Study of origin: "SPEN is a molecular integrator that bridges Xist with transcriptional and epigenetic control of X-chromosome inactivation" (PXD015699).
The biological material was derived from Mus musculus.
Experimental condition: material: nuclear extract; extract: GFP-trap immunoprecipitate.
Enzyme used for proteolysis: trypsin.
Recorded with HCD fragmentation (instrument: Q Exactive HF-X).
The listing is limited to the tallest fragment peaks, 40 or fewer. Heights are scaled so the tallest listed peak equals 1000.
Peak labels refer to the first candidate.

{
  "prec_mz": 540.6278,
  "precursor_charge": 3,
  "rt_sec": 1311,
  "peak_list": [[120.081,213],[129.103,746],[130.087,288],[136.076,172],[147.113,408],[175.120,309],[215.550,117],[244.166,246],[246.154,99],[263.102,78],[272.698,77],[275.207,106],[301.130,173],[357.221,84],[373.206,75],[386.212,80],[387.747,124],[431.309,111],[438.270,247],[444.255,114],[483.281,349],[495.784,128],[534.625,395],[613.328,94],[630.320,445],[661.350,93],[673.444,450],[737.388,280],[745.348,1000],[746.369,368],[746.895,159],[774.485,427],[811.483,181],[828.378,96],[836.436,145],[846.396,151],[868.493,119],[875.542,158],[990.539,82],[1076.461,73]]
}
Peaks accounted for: 147.113 y1+, 275.207 y2+, 431.309 y3+, 272.698 y4++, 673.444 y5+, 774.485 y6+, 387.747 y6++, 875.542 y7+, 438.270 y7++, 495.784 y8++, 357.221 b3+, 444.255 b4+, 630.320 b6+, 745.348 b7+, 846.396 b8+, 737.388 b13++, 129.103 y1-H2O+, 130.087 y1-NH3+, 828.378 b8-H2O+, 534.625 precursor-H2O+++
First choice: RLSSGEDTTELRKK
Confidence: confident
Mods: none
Molecular formula: C66H118N22O25
Monoisotopic mass: 1618.8638 Da
Explained intensity: 64%
Backbone bonds with an ion: 10 of 13
Source protein: RNA-binding protein 27 (Rbm27, Q5SFM8)
Protein positions: 913-926
Observed mass: 1618.862 Da